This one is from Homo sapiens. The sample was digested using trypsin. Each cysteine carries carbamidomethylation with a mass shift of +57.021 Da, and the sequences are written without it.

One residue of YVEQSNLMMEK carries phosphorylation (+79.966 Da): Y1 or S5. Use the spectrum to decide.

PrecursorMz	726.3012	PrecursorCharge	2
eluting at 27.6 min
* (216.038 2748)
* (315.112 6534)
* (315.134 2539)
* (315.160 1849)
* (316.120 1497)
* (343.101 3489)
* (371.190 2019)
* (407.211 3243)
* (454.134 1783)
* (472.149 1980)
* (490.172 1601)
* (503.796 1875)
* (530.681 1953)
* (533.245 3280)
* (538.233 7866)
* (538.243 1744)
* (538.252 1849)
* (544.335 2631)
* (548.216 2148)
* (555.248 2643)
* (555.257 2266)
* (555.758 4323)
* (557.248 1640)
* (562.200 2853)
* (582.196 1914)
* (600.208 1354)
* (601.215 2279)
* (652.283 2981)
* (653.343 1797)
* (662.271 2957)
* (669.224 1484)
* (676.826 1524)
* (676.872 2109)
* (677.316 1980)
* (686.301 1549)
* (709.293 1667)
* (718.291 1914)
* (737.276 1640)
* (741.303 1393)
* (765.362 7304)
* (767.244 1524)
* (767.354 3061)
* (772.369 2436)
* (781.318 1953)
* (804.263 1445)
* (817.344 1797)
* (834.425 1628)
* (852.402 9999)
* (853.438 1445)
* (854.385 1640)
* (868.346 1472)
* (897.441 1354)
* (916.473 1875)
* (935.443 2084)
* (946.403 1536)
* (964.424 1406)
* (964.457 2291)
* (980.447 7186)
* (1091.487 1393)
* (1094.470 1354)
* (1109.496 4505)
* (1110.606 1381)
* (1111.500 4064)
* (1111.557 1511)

Modified at Y1: Y[+79.9663]VEQSNLMMEK. A fit to y7 at 852.402, y8 at 980.447 and y9 at 1109.496 is obtained with Y1 and not with S5.

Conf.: 99%
Assignments: y4 (538.233), y6 (765.362), y7 (852.402), y8 (980.447), y9 (1109.496), y9++ (555.248), b2 (343.101), b3 (472.149), b4 (600.208), y9-H2O (1091.487), b3-H2O (454.134), b4-H2O (582.196), b5-H2O (669.224), a1 (216.038), a2 (315.112), precursor-H3PO4++ (677.316)